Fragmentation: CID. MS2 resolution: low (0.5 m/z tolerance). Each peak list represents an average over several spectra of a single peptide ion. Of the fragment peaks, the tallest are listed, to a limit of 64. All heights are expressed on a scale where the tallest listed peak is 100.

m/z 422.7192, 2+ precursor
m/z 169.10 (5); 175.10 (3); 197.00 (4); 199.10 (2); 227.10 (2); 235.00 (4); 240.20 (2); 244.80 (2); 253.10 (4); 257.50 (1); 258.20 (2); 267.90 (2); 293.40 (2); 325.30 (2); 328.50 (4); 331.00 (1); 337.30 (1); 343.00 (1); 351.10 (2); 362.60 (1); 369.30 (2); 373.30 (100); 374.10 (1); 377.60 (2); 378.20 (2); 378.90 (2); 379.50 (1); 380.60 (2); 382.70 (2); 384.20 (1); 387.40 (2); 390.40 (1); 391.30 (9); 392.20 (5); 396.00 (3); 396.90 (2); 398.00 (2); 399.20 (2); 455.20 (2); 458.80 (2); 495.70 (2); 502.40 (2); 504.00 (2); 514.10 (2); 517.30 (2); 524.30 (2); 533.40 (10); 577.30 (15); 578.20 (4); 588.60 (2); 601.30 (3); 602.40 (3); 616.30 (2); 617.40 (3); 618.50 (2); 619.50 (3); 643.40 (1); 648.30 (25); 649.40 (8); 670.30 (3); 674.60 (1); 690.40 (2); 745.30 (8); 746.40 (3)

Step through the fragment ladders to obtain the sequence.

The precursor at m/z 422.7192 with charge 2+ has a neutral mass of 843.424 Da.

The y series goes from the C-terminus, and its starting value is water plus a proton (19.018):
y1 175.10: +156.08 = R
y3 391.30: +216.20 = a gap that fits C + L/I, or D + T, or E + S (order open)
y4 577.30: +186.00 = W
y5 648.30: +71.00 = A
y6 745.30: +97.00 = P
MH+ exceeds the last y ion by 99.13, corresponding to V

The b-ion series, read from the N-terminus, with a start of 1.007 (one proton):
b2 197.00: +195.99 = a gap that fits P + V (order open)
b? 670.30: +473.30 = a gap, left open
Last b ion to MH+ minus water: 156.12 = R

That gives VPAW[216.20]R; these steps do not settle the rest.

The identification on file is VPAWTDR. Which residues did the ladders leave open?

The gap of 216.20 is TD, calculated 216.075.
The whole peptide comes to 843.424 Da, against 843.424 measured.

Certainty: confident, 98%
Explained peaks: a2 = 169.10 | y1 = 175.10 | b2 = 197.00 | y6(2+) = 373.30 | y3 = 391.30 | y4 = 577.30 | y4 iso1 = 578.20 | y5 = 648.30 | y5 iso1 = 649.40 | b6 = 670.30 | y6 = 745.30 | y6 iso1 = 746.40